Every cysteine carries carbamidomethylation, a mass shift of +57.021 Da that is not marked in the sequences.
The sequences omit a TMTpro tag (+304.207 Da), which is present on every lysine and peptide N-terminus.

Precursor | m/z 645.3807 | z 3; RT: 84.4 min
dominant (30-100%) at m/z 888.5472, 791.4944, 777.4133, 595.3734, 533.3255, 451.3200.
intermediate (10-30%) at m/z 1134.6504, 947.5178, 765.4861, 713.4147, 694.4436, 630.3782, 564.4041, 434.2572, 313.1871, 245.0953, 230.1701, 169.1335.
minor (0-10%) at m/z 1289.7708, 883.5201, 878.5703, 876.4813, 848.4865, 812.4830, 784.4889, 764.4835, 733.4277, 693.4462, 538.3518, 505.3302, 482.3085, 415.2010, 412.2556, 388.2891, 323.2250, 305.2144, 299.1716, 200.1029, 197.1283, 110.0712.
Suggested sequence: EVPM(+15.99)VAVPPVGSK (confidence 99%)
Formula: C75[13C]14H150N16[15N]4O24S; Precursor mass error: -0.0 ppm; Explained intensity: 78%; From protein: Ribosome-binding protein 1 (Rrbp1, Q99PL5); Location: 176-188; Measured neutral mass: 1933.120 Da
Assigned peaks: 169.1335 int(VP-CO), 197.1283 int(VP), 245.0953 int(PM(+15.99)), 305.2144 cleaved tag, 415.2010 int(PM(+15.99)VA), 434.2572 b1, 451.3200 y1, 505.3302 a2, 533.3255 b2, 538.3518 y2, 595.3734 y3, 630.3782 b3, 694.4436 y4, 713.4147 b4-CH4SO, 777.4133 b4, 791.4944 y5, 812.4830 b5-CH4SO, 848.4865 a5, 876.4813 b5, 883.5201 b6-CH4SO, 888.5472 y6, 947.5178 b6

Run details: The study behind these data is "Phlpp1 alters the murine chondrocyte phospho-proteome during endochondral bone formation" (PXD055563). The biological source of the sample is Mus musculus. Conditions of this sample: material: chondrocytes; extract: total protein (unenriched); fraction: 08. The peptides result from digestion with trypsin. These spectra were measured on Orbitrap Fusion Lumos.